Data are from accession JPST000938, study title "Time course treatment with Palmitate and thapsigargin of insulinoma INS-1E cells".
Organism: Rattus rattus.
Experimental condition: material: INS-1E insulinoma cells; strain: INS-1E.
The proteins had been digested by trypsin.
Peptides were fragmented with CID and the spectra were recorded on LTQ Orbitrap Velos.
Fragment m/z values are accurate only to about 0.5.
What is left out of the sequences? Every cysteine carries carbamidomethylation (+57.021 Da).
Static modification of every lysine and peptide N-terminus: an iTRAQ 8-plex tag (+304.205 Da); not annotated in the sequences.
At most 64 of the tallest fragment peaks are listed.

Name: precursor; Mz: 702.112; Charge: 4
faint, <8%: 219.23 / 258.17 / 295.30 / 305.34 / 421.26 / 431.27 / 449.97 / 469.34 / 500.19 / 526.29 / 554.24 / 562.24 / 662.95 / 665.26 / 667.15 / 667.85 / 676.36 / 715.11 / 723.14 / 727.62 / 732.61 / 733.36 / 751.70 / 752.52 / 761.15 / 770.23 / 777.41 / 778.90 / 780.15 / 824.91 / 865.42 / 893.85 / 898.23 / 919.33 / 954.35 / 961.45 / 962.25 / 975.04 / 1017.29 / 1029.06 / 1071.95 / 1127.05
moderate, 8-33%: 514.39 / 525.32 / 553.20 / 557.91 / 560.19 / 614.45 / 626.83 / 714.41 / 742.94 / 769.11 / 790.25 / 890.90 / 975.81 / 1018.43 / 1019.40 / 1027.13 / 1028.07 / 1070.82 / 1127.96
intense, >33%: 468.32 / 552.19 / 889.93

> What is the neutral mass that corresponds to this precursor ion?
Multiplying (m/z − 1.00728) by 4 gives a neutral mass of 2804.419 Da.

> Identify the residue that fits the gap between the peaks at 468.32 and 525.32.
A residue mass of 57.02, that of glycine (G), matches the observed gap of 57.00.

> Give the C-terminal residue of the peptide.
Leucine or isoleucine, written L/I.

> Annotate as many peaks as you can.
295.30 y2
468.32 b1
469.34 b1 isotope
514.39 b6 2+
525.32 b2
526.29 b2 isotope
552.19 y4
553.20 y4 isotope
626.83 b8 2+
665.26 y5
676.36 b9 2+
777.41 y10 2+
889.93 y12 2+
898.23 b5
1019.40 y14 2+
1070.82 b13 2+
1127.96 b14 2+

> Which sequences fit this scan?
YGPM[Oxidation]EEPQVIEKDLPCYL, 0.99